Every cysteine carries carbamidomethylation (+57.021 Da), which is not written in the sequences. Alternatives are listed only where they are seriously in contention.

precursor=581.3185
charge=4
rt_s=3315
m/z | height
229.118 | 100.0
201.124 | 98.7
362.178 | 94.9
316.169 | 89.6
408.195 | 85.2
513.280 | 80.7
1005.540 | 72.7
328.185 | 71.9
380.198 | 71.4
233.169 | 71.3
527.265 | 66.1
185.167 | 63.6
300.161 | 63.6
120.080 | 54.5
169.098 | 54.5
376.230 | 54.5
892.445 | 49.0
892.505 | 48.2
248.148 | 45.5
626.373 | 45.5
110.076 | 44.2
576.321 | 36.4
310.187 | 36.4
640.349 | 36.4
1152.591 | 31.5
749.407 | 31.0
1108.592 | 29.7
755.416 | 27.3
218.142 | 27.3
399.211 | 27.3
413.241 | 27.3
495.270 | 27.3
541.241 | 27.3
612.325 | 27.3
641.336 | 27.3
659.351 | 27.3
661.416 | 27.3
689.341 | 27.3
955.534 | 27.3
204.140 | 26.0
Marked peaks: imm(F) 120.08, a(2) 185.17, b(3) 328.19, y(13)^3 495.27, y(5) 513.28, int. PAFIF 576.32, y(6) 626.37, y(7) 755.42, y(9) 1005.54
Best candidate: LVDLAETPAFIFLHELHATGK, highly likely, 90%
Chemical formula: C109H168N26O30 | Precursor mass error: +1.3 ppm | Protein: Coiled-coil domain containing 146 (CCDC146, G1TAH5) | Protein positions: 38-58 | Residues the ladder does not order: L1-D3, L4-P8, A9-F12, L13-H14, H17-K21

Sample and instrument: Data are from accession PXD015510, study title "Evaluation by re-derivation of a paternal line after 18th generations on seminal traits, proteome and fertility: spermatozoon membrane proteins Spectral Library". The sample is from Oryctolagus cuniculus cuniculus. Sample details: strain: paternal line R; material: spermatozoa. The sample was digested using trypsin. Measurements were performed with TripleTOF 5600 as the instrument.